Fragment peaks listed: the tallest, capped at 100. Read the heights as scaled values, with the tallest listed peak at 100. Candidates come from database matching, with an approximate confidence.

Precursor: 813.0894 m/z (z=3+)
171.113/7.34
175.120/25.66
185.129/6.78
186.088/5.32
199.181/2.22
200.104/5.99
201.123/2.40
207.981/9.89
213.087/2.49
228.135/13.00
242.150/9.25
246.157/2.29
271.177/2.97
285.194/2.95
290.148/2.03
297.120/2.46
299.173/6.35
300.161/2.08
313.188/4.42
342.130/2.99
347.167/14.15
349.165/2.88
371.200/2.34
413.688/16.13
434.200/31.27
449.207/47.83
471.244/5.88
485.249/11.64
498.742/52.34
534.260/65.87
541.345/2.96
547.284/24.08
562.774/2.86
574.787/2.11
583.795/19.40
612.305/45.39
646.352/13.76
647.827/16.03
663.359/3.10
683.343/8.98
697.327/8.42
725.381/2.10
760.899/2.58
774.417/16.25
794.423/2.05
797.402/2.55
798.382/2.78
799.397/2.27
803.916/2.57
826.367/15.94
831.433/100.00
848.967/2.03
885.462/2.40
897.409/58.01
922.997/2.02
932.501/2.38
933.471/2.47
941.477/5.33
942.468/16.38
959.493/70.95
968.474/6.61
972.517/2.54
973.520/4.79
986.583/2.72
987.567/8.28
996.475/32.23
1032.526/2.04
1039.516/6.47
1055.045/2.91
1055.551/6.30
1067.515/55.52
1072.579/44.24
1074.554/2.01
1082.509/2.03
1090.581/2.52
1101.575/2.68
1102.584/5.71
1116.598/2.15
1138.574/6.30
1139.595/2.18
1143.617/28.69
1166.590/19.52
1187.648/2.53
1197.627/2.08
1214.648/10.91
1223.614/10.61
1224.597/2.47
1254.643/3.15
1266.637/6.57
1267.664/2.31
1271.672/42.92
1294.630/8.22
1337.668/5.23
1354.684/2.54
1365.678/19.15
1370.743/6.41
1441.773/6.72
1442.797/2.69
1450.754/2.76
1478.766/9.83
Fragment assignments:
m/z 175.120: y1 +R
m/z 290.148: y2 +D
m/z 347.167: y3 +G
m/z 434.200: y4 +S
m/z 547.284: y5 +L
m/z 646.352: y6 +V
m/z 774.417: y7 +Q
m/z 831.433: y8 +G
m/z 959.493: y9 +Q
m/z 1072.579: y10 +I
m/z 1143.617: y11 +A
m/z 1214.648: y12 +A
m/z 1271.672: y13 +G
m/z 1370.743: y14 +V
m/z 1441.773: y15 +A
m/z 371.200: b3 +RDV
m/z 485.249: b4 +N
m/z 697.327: b6 +PD
m/z 349.165: b6^2
m/z 826.367: b7 +E
m/z 413.688: b7^2
m/z 897.409: b8 +A
m/z 449.207: b8^2
m/z 996.475: b9 +V
m/z 498.742: b9^2
m/z 1067.515: b10 +A
m/z 534.260: b10^2
m/z 1166.590: b11 +V
m/z 583.795: b11^2
m/z 1223.614: b12 +G
m/z 612.305: b12^2
m/z 1294.630: b13 +A
m/z 647.827: b13^2
m/z 1365.678: b14 +A
m/z 683.343: b14^2
m/z 1478.766: b15 +I
m/z 803.916: b16^2 +Q
m/z 1074.554: b22^2
m/z 941.477: y9-18
m/z 942.468: y9-17
m/z 471.244: y9-18^2
m/z 1055.551: y10-17
m/z 1197.627: y12-17
m/z 1254.643: y13-17
m/z 574.787: b11-18^2
m/z 1039.516: a10
m/z 171.113: int AV
m/z 185.129: int AI
m/z 186.088: int QG
m/z 200.104: int GAA
m/z 201.123: int LS
m/z 213.087: int PD
m/z 228.135: int QV
m/z 242.150: int IQ
m/z 299.173: int IQG
m/z 313.188: int AIQ
m/z 342.130: int PDE
First choice: RDVNPDEAVAVGAAIQGQVLSGDR
Match probability: 0.99
Monoisotopic mass: 2436.2357 Da | Error: +4.4 ppm | Share of listed intensity explained: 89% | Bond coverage: 20 of 23 | Measured neutral mass: 2436.246 Da

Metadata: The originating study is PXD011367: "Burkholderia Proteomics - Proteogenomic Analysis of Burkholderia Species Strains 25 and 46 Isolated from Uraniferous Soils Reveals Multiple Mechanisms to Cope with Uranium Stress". Species of origin: Burkholderia sp. H5.7(2011). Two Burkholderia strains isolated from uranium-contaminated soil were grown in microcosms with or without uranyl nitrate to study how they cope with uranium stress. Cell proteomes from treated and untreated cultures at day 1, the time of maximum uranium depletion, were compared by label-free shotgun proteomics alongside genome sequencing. Sample details: strain: SRS-46; genome: SAMN08567954; material: cells; treatment: untreated (no uranium); dose: 0 µM uranium; time: 1 day; medium: 4 M medium with 0.04% yeast extract. Proteins were cut into peptides with trypsin. Mass spectrometer used: Q Exactive.